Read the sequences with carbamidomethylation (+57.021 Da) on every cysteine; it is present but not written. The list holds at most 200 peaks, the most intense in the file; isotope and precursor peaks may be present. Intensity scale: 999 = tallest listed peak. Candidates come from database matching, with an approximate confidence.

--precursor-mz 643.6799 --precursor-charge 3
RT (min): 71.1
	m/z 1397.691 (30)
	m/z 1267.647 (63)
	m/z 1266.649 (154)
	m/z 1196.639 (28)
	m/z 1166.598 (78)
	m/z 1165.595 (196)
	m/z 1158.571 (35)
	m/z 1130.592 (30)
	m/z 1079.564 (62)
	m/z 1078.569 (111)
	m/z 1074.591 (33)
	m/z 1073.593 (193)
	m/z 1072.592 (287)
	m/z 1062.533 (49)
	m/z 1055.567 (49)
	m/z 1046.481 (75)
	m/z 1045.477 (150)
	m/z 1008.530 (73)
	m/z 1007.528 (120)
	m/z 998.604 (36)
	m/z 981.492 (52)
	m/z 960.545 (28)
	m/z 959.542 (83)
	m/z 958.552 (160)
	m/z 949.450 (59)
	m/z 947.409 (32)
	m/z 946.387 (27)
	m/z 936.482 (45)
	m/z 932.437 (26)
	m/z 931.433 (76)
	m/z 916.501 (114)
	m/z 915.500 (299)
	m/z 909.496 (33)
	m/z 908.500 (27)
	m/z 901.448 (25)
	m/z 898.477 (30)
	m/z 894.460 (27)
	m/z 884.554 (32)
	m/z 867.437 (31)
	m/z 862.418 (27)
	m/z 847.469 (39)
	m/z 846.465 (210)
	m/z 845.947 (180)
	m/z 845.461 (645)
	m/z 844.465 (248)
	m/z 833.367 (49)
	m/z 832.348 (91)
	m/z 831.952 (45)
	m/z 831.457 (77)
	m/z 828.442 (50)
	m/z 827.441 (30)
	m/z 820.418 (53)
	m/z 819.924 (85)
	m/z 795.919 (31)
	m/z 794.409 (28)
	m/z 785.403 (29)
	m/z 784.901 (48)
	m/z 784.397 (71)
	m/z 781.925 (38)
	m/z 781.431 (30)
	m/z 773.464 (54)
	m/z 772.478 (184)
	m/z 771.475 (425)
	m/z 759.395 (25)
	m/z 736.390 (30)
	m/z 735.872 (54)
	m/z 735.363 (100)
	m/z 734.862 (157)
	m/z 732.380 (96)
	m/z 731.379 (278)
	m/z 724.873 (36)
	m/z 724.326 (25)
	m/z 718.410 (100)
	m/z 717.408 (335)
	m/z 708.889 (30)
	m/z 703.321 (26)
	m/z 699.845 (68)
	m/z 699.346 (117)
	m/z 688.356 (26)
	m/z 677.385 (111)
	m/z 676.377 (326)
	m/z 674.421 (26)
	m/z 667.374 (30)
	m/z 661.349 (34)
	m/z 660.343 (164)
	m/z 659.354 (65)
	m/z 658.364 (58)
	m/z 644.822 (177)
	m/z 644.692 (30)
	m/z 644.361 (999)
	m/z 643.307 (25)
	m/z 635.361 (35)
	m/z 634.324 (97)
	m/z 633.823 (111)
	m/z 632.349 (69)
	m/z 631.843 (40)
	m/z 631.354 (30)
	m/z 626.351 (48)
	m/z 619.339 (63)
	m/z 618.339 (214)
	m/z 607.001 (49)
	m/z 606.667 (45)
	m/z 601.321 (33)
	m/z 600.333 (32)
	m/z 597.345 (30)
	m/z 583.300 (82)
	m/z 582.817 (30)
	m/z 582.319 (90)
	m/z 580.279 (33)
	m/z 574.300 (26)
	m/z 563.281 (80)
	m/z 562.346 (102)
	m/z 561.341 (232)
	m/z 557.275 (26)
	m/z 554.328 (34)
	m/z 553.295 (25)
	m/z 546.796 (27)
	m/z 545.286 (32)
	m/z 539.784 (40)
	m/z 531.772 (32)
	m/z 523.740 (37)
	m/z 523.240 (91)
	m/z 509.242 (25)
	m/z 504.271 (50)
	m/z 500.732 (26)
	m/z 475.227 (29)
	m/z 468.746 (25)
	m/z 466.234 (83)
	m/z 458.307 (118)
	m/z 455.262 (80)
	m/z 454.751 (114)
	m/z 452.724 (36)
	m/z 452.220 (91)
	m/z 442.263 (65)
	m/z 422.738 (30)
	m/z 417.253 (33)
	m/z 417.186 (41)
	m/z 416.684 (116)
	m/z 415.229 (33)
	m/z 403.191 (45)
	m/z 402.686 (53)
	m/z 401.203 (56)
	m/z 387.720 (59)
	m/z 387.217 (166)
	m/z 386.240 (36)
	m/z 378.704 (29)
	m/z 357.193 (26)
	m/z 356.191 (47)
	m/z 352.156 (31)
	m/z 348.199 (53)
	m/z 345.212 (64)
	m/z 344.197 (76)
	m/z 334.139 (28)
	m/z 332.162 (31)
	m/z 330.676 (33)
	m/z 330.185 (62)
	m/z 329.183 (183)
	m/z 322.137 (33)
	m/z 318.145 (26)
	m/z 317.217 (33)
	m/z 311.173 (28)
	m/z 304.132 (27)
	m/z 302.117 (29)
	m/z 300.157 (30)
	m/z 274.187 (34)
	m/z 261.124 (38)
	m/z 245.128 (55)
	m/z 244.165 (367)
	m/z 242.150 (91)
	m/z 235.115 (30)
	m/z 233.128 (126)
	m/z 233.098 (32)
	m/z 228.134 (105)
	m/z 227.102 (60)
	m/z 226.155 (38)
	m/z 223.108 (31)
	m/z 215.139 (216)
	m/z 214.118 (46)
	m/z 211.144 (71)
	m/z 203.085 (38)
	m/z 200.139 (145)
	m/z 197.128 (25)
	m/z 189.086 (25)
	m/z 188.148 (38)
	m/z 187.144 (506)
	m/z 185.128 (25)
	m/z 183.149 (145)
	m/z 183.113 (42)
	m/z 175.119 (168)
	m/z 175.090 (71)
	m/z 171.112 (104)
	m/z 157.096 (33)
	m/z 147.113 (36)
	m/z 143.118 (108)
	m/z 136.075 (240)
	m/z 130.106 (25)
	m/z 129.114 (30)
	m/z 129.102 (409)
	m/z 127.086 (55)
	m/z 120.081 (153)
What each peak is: 771.475 = y7; 129.102 = a2; 561.341 = y5; 772.478 = y7 M+1; 120.081 = F immonium; 1045.477 = b9; 200.139 = y2-H2O; 416.684 = b7++; 562.346 = y5 M+1; 832.348 = b7; 523.240 = b9++; 931.433 = b8; 1046.481 = b9 M+1; 417.186 = b7++ M+1; 523.740 = b9++ M+1; 998.604 = y9; 724.873 = b13-NH3++; 386.240 = y7++; 147.113 = y1; 1158.571 = b10; 157.096 = b2; 317.217 = y3; 884.554 = y8; 867.437 = b8-CH4SO; 129.114 = R immonium; 703.321 = b6; 674.421 = y6; 932.437 = b8 M+1; 130.106 = a2 M+1
Peptide: VGDRQM[+15.9949]EVNIPLPFVAK (90%)
PTMs: oxidation on M6
Molecular formula: C86H141N23O25S
Calculated monoisotopic mass: 1928.0190 Da
Error: -0.6 ppm
Matched intensity: 16%
Bond coverage: 10 of 16
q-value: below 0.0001
Species: Dicentrarchus labrax
Observed mass: 1928.018 Da
Further peaks fit a co-eluting peptide: TLNLQVCALVR, 2+, precursor 643.87. Ions: 175.119 = y1; 215.139 = b2; 274.187 = y2; 329.183 = b3; 442.263 = b4; 458.307 = y4; 618.339 = y5; 717.408 = y6; 845.461 = y7; 958.552 = y8; 1072.592 = y9

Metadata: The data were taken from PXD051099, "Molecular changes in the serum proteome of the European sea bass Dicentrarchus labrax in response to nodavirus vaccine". The sample was prepared from Dicentrarchus labrax. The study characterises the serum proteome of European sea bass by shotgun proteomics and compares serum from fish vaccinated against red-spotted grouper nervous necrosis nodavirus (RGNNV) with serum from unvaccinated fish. Conditions of this sample: material: blood serum. For digestion, trypsin was used. The peptides were measured on Orbitrap Exploris 480.